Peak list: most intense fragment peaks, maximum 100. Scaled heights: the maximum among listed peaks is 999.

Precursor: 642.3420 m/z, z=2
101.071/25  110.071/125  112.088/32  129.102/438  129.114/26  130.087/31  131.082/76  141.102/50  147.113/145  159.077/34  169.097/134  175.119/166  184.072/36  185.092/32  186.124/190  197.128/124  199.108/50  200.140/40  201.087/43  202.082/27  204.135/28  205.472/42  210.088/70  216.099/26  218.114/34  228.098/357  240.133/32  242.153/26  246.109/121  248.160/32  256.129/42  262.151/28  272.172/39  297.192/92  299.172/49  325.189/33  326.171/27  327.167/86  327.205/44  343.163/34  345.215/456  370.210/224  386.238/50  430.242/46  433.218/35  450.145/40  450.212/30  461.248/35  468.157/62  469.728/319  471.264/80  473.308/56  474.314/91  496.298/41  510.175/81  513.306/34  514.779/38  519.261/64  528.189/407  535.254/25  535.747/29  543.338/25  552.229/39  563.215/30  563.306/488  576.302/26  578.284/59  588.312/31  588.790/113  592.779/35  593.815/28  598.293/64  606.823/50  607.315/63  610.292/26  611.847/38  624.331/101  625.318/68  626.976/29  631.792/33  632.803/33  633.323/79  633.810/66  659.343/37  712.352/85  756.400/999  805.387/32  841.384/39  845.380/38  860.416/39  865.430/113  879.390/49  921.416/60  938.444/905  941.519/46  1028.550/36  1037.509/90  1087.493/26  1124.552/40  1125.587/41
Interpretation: ASPSK(cam)PASAPASR (0.90)
Molecular formula: C53H90N18O19; Calculated monoisotopic mass: 1282.6630 Da; Error: +5.0 ppm; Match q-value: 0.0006; Source protein: Microtubule-associated protein 4 (MAP4, P27816); Residues: 786-798; Residues the ladder does not order: S8-A9, P10-A11
Ion assignments:
756.400	y8
563.306	y11++
370.210	PSK(cam) internal
175.119	y1
327.167	PASA internal
471.264	y9++
131.082	a2
607.315	b6-H2O
606.823	y12++
941.519	y9
430.242	y4
256.129	b3
514.779	y10++
659.343	y7
1028.550	y10
343.163	b4
159.077	b2
240.133	APA internal
112.088	imm. R-NH3
588.312	y6
262.151	y2
129.114	imm. R

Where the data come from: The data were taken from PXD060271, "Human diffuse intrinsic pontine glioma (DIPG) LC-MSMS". Organism: Homo sapiens. Proteins were subjected to digestion with trypsin. Instrument: Q Exactive HF (fragmentation by HCD).